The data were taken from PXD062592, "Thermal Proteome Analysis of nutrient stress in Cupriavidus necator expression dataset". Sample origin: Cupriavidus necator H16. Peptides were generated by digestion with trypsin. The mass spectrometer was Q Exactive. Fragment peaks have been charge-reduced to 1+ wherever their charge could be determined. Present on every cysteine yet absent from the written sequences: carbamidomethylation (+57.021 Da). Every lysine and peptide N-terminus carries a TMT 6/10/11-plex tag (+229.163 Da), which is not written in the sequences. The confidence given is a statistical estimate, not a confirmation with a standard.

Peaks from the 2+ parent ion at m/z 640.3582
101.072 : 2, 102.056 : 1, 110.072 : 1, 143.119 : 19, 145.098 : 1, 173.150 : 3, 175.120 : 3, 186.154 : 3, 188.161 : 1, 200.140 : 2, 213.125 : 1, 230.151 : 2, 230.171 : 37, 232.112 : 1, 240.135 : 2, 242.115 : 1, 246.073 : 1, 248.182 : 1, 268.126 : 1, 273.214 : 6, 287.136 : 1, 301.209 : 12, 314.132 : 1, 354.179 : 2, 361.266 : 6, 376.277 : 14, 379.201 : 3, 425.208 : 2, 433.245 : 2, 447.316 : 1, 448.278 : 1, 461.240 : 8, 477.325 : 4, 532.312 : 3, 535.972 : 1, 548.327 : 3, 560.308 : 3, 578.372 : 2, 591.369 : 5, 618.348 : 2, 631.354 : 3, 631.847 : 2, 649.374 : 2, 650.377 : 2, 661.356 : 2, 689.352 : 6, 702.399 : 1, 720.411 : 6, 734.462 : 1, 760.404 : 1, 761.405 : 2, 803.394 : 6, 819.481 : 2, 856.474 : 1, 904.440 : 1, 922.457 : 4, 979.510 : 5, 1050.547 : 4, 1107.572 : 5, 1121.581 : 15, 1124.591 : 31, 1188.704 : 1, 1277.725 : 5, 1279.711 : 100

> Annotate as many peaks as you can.
102.056: immonium E, 230.171: intact tag, 273.214: a1, 301.209: b1, 376.277: y1, 433.245: a2, 461.240: b2, 477.325: y2, 532.312: a3, 560.308: b3, 591.369: y3, 631.354: parent-H2O++, 631.847: parent-NH3++, 661.356: a4, 689.352: b4, 702.399: y4-H2O, 720.411: y4, 803.394: b5, 819.481: y5, 904.440: b6, 979.510: y6, 1279.711: parent

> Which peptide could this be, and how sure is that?
- ACVENTK (confidence 0.99)

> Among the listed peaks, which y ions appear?
y1, y2, y3, y4, y5 and y6.